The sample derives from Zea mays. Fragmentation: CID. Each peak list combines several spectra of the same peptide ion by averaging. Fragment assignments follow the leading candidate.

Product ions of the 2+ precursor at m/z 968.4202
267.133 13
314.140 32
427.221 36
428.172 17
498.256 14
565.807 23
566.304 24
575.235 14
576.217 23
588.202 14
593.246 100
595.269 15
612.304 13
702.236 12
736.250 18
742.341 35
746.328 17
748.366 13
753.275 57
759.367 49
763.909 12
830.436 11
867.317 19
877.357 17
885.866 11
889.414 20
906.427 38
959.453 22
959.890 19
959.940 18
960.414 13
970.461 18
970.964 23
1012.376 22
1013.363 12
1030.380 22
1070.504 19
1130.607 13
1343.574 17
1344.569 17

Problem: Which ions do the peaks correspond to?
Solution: 267.13: y2 +TF, 593.25: y5 +PDN, 753.28: y6 +C[+57.0215], 867.32: y7 +N, 1030.38: y8 +Y, 314.14: b4, 427.22: b5 +I, 498.26: b6 +A, 612.30: b7 +N, 759.37: b8 +F, 906.43: b9 +F, 1343.57: b12 +YNC[+57.0215], 575.24: y5-H2O, 576.22: y5-NH3, 736.25: y6-NH3, 1012.38: y8-H2O, 1013.36: y8-NH3, 595.27: b7-NH3, 742.34: b8-NH3, 889.41: b9-NH3, 959.89: p-NH3²⁺, 428.17: int. PDNT, 1344.57: b12 isotope

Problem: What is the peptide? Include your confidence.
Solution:
  NAGAIANFFYNC[+57.0215]PDNTF (0.99)

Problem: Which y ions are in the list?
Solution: y2, y5, y6, y7 and y8.

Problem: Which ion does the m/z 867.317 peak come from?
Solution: What appears at m/z 867.317 is y7, namely the last 7 residues (NCPDNTF), charge 1+.